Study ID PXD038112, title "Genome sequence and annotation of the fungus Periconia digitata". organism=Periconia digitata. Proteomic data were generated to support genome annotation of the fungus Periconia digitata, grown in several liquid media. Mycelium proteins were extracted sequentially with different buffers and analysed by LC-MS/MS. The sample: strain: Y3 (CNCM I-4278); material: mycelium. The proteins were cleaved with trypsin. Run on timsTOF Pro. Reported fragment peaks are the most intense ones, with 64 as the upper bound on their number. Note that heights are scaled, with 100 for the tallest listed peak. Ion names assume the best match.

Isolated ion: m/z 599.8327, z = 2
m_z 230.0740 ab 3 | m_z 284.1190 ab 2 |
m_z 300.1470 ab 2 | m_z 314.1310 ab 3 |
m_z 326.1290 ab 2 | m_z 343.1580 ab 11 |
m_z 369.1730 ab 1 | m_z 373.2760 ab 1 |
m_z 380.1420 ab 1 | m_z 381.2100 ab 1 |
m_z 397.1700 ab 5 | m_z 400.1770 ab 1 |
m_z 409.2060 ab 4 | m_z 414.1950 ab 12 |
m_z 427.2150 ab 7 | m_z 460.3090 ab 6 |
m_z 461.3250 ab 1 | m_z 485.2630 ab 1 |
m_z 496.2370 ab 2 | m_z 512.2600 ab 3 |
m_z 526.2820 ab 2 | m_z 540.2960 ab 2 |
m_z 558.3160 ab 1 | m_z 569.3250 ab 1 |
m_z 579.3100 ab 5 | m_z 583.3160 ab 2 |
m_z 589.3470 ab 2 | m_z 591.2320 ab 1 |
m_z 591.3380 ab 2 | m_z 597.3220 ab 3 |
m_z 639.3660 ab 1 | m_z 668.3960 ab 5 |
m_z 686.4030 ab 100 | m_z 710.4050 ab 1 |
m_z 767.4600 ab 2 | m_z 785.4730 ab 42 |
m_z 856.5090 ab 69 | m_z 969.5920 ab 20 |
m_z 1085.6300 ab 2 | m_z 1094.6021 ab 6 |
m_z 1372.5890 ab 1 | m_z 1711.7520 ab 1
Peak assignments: y_3+ = 373.2760, y_4+ = 460.3090, y_5+ = 589.3470, y_6+ = 686.4030, y_7+ = 785.4730, y_8+ = 856.5090, y_9+ = 969.5920, b_2+ = 230.0740, b_3+ = 343.1580, b_4+ = 414.1950, y_6-H2O+ = 668.3960, y_7-H2O+ = 767.4600, b_3-NH3+ = 326.1290, b_4-NH3+ = 397.1700, b_5-NH3+ = 496.2370, int(PES) = 314.1310, int(PESI) = 427.2150, int(PESIL) = 540.2960
Possible sequences:
* NDIAVPESILK 0.99
Molecular formula: C53H91N13O18; Theoretical neutral mass: 1197.6605 Da; Error: -8.0 ppm; Bonds covered: 7 of 10; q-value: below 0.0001; From protein: 60S ribosomal protein L7 (PDIGIT_LOCUS3880, A0A9W4U888); Species: Periconia digitata